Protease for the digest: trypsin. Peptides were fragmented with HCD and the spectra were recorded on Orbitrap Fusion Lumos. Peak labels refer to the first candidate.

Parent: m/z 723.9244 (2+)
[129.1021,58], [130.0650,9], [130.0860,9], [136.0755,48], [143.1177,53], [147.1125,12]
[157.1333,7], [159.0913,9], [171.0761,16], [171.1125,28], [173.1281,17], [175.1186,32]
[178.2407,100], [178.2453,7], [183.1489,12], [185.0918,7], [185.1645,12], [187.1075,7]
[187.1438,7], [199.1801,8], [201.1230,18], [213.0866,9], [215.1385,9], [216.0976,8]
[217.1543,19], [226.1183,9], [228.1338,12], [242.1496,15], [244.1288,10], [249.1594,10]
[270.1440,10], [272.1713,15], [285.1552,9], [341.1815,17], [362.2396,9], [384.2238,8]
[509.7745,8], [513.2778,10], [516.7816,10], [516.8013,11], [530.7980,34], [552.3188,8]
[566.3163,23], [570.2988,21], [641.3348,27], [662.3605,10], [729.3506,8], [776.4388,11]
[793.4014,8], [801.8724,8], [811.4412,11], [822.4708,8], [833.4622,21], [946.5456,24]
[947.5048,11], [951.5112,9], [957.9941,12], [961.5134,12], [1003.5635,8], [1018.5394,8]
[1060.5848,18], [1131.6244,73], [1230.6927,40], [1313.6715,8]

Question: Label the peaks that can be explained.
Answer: 217.1543 y2 | 171.1125 b2 | 776.4388 b7 | 833.4622 b8 | 946.5456 b9 | 1003.5635 b10 | 1060.5848 b11 | 530.7980 b11²⁺ | 1131.6244 b12 | 566.3163 b12²⁺ | 1230.6927 b13 | 143.1177 a2 | 228.1338 int(GIG) | 285.1552 int(NLG)

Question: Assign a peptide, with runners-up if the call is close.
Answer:
1) VALQHNLGIGGAVVV - 0.99